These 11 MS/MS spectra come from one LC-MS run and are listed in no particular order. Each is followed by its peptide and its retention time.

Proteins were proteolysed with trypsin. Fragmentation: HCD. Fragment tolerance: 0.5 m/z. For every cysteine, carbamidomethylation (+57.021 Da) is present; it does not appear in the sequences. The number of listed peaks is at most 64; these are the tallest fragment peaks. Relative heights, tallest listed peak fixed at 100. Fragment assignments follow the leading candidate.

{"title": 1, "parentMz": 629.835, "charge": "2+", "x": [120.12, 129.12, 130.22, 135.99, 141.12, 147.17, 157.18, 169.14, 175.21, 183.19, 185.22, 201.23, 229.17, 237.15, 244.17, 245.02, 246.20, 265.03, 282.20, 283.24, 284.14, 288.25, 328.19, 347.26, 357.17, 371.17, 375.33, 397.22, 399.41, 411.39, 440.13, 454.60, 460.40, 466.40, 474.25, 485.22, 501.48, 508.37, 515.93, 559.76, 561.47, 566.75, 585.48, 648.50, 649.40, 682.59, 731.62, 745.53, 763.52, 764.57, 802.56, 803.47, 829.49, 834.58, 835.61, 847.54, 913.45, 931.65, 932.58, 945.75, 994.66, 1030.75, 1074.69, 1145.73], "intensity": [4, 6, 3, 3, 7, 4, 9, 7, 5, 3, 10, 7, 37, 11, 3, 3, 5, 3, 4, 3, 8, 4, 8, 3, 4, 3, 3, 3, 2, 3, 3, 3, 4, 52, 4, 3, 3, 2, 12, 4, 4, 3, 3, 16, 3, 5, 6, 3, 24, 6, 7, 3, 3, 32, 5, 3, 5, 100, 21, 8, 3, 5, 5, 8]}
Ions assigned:
| m/z | ion |
|---|---|
| 175.21 | y1 |
| 246.20 | y2 |
| 347.26 | y3 |
| 460.40 | y4 |
| 561.47 | y5 |
| 648.50 | y6 |
| 763.52 | y7 |
| 834.58 | y8 |
| 931.65 | y9 |
| 466.40 | y9(2+) |
| 1030.75 | y10 |
| 515.93 | y10(2+) |
| 1145.73 | y11 |
| 229.17 | b2 |
| 157.18 | y1-H2O |
| 745.53 | y7-H2O |
| 201.23 | a2 |
| 649.40 | y6 isotope |
| 764.57 | y7 isotope |
| 835.61 | y8 isotope |
| 932.58 | y9 isotope |
Top hit: IDVPADSTITAR
Chance of being right: 0.99
Competing matches: none close
tR = 52.8 min

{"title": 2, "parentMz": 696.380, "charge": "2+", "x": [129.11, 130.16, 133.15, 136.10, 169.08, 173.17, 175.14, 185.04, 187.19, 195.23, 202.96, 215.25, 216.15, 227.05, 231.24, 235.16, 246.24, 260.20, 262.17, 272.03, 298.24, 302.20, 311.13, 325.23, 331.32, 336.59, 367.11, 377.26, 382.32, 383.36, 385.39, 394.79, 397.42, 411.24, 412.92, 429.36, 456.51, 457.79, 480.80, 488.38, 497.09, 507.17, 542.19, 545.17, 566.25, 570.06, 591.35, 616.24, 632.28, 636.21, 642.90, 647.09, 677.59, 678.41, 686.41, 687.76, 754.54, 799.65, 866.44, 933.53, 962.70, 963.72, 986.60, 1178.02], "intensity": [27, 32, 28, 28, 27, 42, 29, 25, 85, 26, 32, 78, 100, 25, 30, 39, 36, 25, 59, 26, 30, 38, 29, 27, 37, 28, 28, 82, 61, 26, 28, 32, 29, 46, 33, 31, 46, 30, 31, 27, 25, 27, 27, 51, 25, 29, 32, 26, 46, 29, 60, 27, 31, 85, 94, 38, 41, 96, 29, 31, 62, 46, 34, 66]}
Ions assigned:
| m/z | ion |
|---|---|
| 175.14 | y1 |
| 246.24 | y2 |
| 456.51 | y4 |
| 686.41 | y6 |
| 799.65 | y7 |
| 962.70 | y8 |
| 1178.02 | y10 |
| 215.25 | b2 |
| 302.20 | b3 |
| 187.19 | a2 |
| 687.76 | parent-H2O(2+) |
| 136.10 | immonium Y |
| 963.72 | y8 isotope |
Top hit: TISQYIETPLAR
Chance of being right: 0.99
Competing matches: none close
tR = 75.0 min

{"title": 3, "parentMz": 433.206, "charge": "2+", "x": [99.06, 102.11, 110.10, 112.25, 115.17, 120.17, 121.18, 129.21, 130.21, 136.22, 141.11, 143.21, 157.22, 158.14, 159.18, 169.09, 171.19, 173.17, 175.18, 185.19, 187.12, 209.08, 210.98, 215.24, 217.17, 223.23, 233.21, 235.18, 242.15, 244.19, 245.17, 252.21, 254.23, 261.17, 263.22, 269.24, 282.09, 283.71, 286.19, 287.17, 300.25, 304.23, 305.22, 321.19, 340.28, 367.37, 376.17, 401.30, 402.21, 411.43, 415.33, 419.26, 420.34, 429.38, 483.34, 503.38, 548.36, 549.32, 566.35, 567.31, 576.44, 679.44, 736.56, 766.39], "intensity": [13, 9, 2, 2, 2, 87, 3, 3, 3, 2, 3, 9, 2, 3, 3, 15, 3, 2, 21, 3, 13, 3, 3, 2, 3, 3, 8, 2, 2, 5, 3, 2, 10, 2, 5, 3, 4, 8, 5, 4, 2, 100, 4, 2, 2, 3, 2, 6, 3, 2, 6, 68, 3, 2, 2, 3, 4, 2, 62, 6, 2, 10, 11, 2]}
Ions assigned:
| m/z | ion |
|---|---|
| 175.18 | y1 |
| 304.23 | y2 |
| 419.26 | y3 |
| 566.35 | y4 |
| 679.44 | y5 |
| 736.56 | y6 |
| 187.12 | b2 |
| 300.25 | b3 |
| 157.22 | y1-H2O |
| 158.14 | y1-NH3 |
| 286.19 | y2-H2O |
| 401.30 | y3-H2O |
| 548.36 | y4-H2O |
| 169.09 | b2-H2O |
| 102.11 | a1 |
| 159.18 | a2 |
| 120.17 | immonium F |
| 420.34 | y3 isotope |
| 567.31 | y4 isotope |
Top hit: EGLFDER
Chance of being right: 0.99
Competing matches: none close
tR = 49.5 min

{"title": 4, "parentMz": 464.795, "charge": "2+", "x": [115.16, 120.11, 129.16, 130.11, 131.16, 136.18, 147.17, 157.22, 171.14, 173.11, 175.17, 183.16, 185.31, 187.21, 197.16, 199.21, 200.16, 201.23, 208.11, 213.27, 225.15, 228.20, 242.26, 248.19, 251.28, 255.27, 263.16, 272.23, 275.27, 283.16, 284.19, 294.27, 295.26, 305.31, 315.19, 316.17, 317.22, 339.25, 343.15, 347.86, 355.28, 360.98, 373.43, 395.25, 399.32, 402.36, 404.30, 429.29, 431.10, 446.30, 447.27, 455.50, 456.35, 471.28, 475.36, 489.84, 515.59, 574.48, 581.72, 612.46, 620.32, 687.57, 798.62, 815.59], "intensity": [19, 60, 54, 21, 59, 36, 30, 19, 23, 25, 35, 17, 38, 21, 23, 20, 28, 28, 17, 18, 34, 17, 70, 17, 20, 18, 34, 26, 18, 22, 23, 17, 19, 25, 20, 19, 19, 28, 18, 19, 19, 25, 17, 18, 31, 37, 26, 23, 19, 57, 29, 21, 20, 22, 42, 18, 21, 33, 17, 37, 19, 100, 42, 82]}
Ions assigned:
| m/z | ion |
|---|---|
| 147.17 | y1 |
| 248.19 | y2 |
| 305.31 | y3 |
| 404.30 | y4 |
| 475.36 | y5 |
| 574.48 | y6 |
| 687.57 | y7 |
| 815.59 | y8 |
| 242.26 | b2 |
| 355.28 | b3 |
| 129.16 | y1-H2O |
Top hit: LQLVAVGTK
Chance of being right: 0.99
Competing matches: none close
tR = 50.9 min

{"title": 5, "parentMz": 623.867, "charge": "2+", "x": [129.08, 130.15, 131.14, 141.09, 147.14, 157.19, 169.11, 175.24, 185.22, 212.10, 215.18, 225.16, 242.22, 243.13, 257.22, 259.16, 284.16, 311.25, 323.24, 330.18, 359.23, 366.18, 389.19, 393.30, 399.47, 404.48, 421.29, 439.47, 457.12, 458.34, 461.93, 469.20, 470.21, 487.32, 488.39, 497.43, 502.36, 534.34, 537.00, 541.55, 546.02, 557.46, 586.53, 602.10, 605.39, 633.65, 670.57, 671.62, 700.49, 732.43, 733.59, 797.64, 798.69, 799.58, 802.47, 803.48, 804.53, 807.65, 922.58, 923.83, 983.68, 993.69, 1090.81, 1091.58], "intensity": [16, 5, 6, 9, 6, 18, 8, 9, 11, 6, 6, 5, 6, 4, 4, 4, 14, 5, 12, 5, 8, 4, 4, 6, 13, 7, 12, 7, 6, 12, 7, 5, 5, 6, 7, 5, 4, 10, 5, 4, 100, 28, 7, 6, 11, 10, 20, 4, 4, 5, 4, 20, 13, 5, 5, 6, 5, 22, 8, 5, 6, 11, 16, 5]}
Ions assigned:
| m/z | ion |
|---|---|
| 175.24 | y1 |
| 458.34 | y4 |
| 557.46 | y5 |
| 670.57 | y6 |
| 807.65 | y7 |
| 404.48 | y7(2+) |
| 922.58 | y8 |
| 461.93 | y8(2+) |
| 993.69 | y9 |
| 497.43 | y9(2+) |
| 1090.81 | y10 |
| 546.02 | y10(2+) |
| 157.19 | b2 |
| 257.22 | y2-NH3 |
| 129.08 | a2 |
| 671.62 | y6 isotope |
Top hit: GVPADHIVAIVR
Chance of being right: 0.99
Competing matches: none close
tR = 55.5 min

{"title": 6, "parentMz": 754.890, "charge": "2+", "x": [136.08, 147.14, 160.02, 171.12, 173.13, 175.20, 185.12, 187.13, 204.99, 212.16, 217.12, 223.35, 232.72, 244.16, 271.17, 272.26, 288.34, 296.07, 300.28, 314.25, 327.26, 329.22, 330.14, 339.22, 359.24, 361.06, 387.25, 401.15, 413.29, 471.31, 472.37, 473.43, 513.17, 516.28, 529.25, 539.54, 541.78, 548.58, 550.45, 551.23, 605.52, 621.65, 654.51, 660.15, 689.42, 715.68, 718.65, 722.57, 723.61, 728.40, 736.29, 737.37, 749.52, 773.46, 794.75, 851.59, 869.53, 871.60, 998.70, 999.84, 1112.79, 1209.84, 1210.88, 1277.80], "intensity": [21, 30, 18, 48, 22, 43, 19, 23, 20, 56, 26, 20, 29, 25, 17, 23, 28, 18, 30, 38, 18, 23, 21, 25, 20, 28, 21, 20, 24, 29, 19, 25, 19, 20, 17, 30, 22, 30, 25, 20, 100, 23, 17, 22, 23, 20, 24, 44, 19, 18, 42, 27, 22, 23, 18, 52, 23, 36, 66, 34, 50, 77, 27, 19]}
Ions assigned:
| m/z | ion |
|---|---|
| 175.20 | y1 |
| 288.34 | y2 |
| 387.25 | y3 |
| 550.45 | y4 |
| 621.65 | y5 |
| 722.57 | y6 |
| 851.59 | y7 |
| 998.70 | y8 |
| 1112.79 | y9 |
| 1209.84 | y10 |
| 605.52 | y10(2+) |
| 171.12 | b2 |
| 300.28 | b3 |
| 272.26 | a3 |
| 136.08 | immonium Y |
| 723.61 | y6 isotope |
| 999.84 | y8 isotope |
| 1210.88 | y10 isotope |
Top hit: LGEPNFETAYVLR
Chance of being right: 0.99
Competing matches: none close
tR = 83.5 min

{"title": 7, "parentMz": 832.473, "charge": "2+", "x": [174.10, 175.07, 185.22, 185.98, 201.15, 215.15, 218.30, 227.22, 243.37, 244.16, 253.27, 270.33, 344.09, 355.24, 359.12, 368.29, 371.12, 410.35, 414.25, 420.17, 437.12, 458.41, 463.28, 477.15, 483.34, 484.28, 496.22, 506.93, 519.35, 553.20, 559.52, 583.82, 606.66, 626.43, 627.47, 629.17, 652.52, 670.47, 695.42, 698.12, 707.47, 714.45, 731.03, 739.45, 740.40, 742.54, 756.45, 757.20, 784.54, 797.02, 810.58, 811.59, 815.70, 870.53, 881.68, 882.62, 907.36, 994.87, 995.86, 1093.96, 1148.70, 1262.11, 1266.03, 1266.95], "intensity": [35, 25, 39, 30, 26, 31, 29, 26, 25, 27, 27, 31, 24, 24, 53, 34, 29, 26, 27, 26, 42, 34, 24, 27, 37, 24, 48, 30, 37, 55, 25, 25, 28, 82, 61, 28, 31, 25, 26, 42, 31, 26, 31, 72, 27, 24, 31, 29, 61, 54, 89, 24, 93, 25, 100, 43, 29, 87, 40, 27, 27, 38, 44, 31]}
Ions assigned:
| m/z | ion |
|---|---|
| 626.43 | y6 |
| 739.45 | y7 |
| 810.58 | y8 |
| 881.68 | y9 |
| 994.87 | y10 |
| 1093.96 | y11 |
| 1266.03 | y13 |
| 698.12 | y14(2+) |
| 270.33 | b3 |
| 670.47 | b7 |
| 652.52 | b7-H2O |
| 185.22 | a2 |
| 740.40 | y7 isotope |
| 811.59 | y8 isotope |
| 882.62 | y9 isotope |
| 995.86 | y10 isotope |
| 1266.95 | y13 isotope |
Top hit: LVGEGDVLAALPSGPLR
Chance of being right: 0.99
Competing matches: none close
tR = 96.8 min

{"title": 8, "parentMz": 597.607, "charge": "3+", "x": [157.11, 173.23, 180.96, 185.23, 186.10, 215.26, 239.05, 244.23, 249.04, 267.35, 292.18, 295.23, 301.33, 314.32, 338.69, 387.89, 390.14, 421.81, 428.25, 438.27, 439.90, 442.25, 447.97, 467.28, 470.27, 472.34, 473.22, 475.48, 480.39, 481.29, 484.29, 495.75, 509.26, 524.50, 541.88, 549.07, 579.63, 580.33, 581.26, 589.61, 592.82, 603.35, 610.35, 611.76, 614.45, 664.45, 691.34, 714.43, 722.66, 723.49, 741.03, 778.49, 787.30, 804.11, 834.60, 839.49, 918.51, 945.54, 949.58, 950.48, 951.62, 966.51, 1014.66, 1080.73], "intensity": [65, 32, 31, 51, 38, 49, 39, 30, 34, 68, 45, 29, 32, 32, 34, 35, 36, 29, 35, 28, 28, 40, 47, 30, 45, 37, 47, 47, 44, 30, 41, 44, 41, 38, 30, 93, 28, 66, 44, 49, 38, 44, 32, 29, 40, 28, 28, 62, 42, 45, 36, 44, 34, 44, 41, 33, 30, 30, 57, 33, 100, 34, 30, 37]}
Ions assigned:
| m/z | ion |
|---|---|
| 438.27 | y3 |
| 714.43 | y5 |
| 421.81 | y6(2+) |
| 1014.66 | y8 |
| 589.61 | y9(2+) |
| 804.11 | y12(2+) |
| 839.49 | y13(2+) |
| 185.23 | b2 |
| 314.32 | b3 |
| 614.45 | b5 |
| 834.60 | b7 |
| 949.58 | b8 |
| 475.48 | b8(2+) |
| 157.11 | a2 |
| 950.48 | b8 isotope |
Top hit: IAEHYYGDQM[Oxidation]EYKK
Chance of being right: 0.99
Competing matches: none close
tR = 29.5 min

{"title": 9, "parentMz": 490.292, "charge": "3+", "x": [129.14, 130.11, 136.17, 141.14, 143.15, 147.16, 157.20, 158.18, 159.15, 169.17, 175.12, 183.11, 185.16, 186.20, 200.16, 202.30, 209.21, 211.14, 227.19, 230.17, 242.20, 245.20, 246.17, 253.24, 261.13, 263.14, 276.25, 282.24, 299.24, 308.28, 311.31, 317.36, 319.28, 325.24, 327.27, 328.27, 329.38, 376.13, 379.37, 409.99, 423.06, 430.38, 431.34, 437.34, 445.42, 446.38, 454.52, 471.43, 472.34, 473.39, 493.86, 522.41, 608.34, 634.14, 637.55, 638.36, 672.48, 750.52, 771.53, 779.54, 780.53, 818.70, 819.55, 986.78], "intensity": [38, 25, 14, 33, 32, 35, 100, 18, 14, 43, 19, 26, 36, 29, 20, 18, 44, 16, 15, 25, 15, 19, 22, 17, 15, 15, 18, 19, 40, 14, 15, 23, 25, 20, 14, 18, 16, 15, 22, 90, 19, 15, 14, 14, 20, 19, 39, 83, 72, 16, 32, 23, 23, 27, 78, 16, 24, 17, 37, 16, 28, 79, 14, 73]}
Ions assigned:
| m/z | ion |
|---|---|
| 147.16 | y1 |
| 246.17 | y2 |
| 317.36 | y3 |
| 471.43 | y5 |
| 608.34 | y6 |
| 818.70 | y8 |
| 409.99 | y8(2+) |
| 445.42 | y9(2+) |
| 986.78 | y10 |
| 493.86 | y10(2+) |
| 185.16 | b2 |
| 129.14 | y1-H2O |
| 299.24 | y3-H2O |
| 157.20 | a2 |
| 819.55 | y8 isotope |
Top hit: AIQGLPAPLHPGAVK
Chance of being right: 0.99
Competing matches: none close
tR = 56.5 min

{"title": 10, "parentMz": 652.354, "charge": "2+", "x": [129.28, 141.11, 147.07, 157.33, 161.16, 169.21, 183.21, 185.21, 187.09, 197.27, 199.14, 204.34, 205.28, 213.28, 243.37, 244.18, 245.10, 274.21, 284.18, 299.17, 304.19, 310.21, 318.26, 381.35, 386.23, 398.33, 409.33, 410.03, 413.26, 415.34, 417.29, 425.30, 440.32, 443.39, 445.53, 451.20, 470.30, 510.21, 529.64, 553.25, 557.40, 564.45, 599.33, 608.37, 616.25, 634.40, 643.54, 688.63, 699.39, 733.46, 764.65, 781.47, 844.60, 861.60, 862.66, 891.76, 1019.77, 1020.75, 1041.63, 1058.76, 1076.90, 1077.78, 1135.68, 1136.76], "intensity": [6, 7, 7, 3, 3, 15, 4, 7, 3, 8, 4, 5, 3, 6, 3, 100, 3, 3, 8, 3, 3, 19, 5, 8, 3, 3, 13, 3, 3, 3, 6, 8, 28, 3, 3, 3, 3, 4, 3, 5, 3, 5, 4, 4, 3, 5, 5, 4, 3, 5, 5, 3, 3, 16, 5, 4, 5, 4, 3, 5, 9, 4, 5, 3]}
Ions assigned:
| m/z | ion |
|---|---|
| 204.34 | y2 |
| 318.26 | y3 |
| 417.29 | y4 |
| 564.45 | y5 |
| 764.65 | y7 |
| 861.60 | y8 |
| 1019.77 | y10 |
| 1076.90 | y11 |
| 443.39 | b6 |
| 844.60 | y8-NH3 |
| 1058.76 | y11-H2O |
| 425.30 | b6-H2O |
| 415.34 | a6 |
| 862.66 | y8 isotope |
| 1020.75 | y10 isotope |
| 1077.78 | y11 isotope |
Top hit: AGVGGTPTVFVNGK
Chance of being right: 0.99
Competing matches: none close
tR = 53.7 min

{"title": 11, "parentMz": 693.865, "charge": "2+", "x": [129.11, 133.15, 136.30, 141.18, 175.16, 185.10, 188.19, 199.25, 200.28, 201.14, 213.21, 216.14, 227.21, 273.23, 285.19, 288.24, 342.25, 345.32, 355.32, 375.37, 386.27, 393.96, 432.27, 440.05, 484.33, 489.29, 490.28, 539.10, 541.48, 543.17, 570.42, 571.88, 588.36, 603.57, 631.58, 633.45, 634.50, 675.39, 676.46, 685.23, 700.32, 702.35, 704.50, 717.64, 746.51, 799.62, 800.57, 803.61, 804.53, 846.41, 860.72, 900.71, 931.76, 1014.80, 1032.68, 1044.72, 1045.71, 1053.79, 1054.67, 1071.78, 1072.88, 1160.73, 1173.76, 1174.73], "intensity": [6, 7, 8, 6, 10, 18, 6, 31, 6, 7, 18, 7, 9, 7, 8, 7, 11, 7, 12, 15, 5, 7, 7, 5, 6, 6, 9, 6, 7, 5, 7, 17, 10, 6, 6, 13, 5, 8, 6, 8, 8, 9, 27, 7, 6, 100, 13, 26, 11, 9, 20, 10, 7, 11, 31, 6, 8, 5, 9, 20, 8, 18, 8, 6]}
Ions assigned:
| m/z | ion |
|---|---|
| 631.58 | y5 |
| 702.35 | y6 |
| 799.62 | y7 |
| 900.71 | y8 |
| 1014.80 | y9 |
| 1071.78 | y10 |
| 588.36 | b6 |
| 1053.79 | y10-H2O |
| 1054.67 | y10-NH3 |
| 185.10 | b2-H2O |
| 355.32 | b4-H2O |
| 570.42 | b6-H2O |
| 345.32 | a4 |
| 175.16 | y1 or a2 |
| 800.57 | y7 isotope |
| 1072.88 | y10 isotope |
Top hit: SDLGNTPAETLLR
Chance of being right: 0.99
Competing matches: none close
tR = 69.3 min